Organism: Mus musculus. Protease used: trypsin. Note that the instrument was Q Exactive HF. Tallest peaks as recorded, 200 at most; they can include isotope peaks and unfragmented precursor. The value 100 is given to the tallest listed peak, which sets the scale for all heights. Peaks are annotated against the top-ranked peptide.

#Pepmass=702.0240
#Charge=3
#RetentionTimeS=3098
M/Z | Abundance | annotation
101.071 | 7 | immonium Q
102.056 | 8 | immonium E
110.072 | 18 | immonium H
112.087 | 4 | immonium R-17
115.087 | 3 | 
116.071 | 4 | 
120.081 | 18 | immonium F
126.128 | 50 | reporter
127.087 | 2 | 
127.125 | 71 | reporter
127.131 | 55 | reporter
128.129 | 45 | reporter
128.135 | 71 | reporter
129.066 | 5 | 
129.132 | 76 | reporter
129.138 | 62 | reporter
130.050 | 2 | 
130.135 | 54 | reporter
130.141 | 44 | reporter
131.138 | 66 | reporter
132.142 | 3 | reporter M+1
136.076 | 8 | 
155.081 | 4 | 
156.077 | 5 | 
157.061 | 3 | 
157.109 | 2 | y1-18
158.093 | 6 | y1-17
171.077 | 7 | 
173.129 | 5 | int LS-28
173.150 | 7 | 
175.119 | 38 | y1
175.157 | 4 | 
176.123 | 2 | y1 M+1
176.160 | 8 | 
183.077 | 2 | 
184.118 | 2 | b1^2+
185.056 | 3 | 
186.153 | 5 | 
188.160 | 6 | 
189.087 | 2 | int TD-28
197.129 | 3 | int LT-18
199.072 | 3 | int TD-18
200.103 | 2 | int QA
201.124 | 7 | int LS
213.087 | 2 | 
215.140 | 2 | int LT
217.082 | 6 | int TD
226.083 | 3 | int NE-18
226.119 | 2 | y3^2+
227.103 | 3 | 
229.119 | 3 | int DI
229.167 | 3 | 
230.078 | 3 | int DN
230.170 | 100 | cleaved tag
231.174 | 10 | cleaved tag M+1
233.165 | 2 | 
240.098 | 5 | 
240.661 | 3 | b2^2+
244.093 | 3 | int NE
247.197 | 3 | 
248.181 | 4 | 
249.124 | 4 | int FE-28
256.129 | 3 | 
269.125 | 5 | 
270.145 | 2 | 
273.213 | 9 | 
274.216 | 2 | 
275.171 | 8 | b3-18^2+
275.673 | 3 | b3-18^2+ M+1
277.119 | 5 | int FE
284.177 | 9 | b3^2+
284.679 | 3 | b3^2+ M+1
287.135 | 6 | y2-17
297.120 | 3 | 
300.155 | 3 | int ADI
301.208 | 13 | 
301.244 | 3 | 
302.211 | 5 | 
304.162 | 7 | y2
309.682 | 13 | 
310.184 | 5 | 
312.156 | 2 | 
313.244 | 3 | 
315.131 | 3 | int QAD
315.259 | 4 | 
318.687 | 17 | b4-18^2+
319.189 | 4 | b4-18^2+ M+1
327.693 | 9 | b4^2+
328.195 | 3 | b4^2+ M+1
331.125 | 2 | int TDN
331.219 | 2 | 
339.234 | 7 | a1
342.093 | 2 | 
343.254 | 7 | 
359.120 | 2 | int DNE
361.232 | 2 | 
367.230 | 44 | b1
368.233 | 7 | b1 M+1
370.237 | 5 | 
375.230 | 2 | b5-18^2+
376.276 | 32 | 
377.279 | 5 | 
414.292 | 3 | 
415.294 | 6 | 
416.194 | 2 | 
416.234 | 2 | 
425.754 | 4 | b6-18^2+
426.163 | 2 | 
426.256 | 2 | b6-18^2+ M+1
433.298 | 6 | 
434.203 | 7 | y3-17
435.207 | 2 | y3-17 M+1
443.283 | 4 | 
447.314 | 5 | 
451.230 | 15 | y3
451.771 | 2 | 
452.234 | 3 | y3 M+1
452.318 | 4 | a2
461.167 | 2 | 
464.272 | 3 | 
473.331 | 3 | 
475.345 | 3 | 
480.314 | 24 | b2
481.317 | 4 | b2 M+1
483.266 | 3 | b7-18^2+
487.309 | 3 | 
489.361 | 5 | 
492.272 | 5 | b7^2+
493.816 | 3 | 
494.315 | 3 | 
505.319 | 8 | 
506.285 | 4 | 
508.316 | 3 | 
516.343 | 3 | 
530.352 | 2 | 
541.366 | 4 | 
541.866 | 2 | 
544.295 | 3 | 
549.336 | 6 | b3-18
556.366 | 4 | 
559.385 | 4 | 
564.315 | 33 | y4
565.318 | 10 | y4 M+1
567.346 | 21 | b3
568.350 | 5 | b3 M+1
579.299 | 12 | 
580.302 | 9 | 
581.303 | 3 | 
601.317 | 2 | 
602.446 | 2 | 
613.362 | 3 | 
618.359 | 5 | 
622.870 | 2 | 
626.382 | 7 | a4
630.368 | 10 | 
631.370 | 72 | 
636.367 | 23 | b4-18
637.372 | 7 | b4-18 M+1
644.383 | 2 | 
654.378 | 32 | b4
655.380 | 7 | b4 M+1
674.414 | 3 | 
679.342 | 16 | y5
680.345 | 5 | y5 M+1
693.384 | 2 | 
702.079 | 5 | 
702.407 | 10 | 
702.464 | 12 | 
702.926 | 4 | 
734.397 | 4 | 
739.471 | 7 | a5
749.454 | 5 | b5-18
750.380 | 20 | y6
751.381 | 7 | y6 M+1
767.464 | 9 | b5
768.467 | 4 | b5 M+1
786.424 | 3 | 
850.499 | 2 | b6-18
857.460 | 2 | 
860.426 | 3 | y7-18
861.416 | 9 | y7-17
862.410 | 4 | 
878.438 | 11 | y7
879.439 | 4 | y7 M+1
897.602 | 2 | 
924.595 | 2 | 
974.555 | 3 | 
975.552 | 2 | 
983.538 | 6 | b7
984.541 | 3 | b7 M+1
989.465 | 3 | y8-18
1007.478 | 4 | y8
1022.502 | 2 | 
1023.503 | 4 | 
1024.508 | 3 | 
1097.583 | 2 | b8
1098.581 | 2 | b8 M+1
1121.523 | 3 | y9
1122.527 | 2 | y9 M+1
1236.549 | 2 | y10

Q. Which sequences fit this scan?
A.
#1 (tmt)-HLSSLTDNEQADIFER [99%]

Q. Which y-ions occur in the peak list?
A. y1, y2, y3, y4, y5, y6, y7, y8, y9 and y10.

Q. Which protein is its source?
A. TBC1 domain family member 4 (Tbc1d4, Q8BYJ6), residues 490 to 505.